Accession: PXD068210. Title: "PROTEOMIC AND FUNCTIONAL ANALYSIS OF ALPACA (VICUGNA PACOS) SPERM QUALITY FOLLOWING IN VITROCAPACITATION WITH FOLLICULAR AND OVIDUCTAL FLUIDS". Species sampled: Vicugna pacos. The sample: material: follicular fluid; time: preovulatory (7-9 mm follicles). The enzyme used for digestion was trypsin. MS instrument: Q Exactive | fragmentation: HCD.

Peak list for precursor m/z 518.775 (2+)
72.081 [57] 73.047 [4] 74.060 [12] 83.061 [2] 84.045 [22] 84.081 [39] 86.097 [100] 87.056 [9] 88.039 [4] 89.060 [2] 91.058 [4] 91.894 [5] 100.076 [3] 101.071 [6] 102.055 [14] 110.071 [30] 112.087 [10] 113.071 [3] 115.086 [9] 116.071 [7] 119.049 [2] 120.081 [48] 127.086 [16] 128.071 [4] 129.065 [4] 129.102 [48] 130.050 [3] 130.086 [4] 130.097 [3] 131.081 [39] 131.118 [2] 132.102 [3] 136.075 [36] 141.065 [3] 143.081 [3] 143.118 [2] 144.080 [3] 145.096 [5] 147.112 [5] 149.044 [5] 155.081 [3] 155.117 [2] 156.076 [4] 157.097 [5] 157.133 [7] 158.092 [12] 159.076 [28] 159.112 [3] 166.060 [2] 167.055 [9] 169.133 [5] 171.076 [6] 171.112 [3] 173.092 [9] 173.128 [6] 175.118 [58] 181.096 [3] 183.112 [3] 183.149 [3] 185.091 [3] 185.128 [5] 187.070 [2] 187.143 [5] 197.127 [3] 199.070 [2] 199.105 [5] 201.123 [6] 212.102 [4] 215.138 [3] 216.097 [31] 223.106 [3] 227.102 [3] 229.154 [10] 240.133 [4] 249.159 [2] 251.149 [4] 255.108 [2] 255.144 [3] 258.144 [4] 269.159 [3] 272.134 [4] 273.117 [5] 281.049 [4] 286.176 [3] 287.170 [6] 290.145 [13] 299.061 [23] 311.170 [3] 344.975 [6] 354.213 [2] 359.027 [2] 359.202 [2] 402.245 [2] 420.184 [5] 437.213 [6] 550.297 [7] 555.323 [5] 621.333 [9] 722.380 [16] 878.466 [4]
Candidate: SAGVTALFDR (0.99)
PTMs: none; Matched intensity: 60%; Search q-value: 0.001; Neutral mass: 1035.535 Da
Labelled peaks:
y1: 175.12
y2: 290.15
y3: 437.21
y4: 550.30
y5: 621.33
y5^2+: 311.17
y6: 722.38
y8: 878.47
b2: 159.08
b3: 216.10
y1-NH3: 158.09
y2-H2O: 272.13
y2-NH3: 273.12
y3-NH3: 420.18
b2-H2O: 141.07
a2: 131.08
internal-AG-CO: 101.07
internal-AG: 129.07
internal-GV-CO: 129.10
internal-TA-CO: 145.10
internal-TA-H2O: 155.08
internal-GV: 157.10
internal-AL-CO: 157.13
internal-TA: 173.09
internal-VT-CO: 173.13
internal-VT-H2O: 183.11
internal-AL: 185.13
internal-VT: 201.12
internal-GVT-H2O: 240.13
internal-GVT: 258.14
internal-TAL: 286.18
Imm-V: 72.08
Imm-T: 74.06
Imm-L/I: 86.10
Imm-D: 88.04
Imm-R-NH3: 112.09
Imm-F: 120.08